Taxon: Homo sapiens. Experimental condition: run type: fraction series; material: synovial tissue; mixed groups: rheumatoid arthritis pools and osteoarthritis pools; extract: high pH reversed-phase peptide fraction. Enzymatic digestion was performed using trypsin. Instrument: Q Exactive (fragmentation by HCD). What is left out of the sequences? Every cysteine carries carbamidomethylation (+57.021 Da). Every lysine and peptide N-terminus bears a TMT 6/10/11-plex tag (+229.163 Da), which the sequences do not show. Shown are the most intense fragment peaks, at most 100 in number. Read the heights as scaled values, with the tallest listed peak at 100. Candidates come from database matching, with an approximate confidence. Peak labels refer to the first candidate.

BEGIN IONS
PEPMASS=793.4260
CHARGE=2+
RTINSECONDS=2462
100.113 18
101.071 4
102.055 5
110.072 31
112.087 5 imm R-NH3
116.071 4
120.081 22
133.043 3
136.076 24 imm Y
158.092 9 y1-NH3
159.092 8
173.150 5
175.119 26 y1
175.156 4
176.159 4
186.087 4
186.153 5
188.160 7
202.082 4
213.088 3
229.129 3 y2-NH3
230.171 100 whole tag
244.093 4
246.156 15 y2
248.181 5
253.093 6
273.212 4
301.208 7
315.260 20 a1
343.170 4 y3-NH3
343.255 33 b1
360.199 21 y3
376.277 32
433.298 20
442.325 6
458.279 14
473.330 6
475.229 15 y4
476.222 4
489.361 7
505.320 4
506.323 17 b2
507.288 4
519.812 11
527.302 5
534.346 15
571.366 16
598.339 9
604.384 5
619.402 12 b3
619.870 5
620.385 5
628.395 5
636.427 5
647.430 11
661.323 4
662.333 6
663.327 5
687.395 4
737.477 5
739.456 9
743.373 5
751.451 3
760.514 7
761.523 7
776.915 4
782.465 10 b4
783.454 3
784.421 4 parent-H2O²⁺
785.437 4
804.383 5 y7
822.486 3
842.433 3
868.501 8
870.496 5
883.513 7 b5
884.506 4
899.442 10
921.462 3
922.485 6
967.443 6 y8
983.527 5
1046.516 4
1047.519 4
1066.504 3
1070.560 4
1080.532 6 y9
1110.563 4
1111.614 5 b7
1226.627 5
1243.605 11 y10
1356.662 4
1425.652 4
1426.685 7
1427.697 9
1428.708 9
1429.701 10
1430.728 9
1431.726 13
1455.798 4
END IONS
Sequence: IYLYTLN(deam)DNAR
Reliability: confident, 98%
Molecular formula: C69[13C]4H113N16[15N]O22
Calculated monoisotopic mass: 1584.8351 Da
Error: +1.5 ppm
Share of listed intensity explained: 39%
Cleavages seen: 9 of 10
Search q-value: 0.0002
From protein: Fibronectin (FN1, P02751)
Protein positions: 1972-1982
Species: Homo sapiens
Precursor neutral mass: 1584.837 Da
Residues whose order the peaks leave open: L6-N7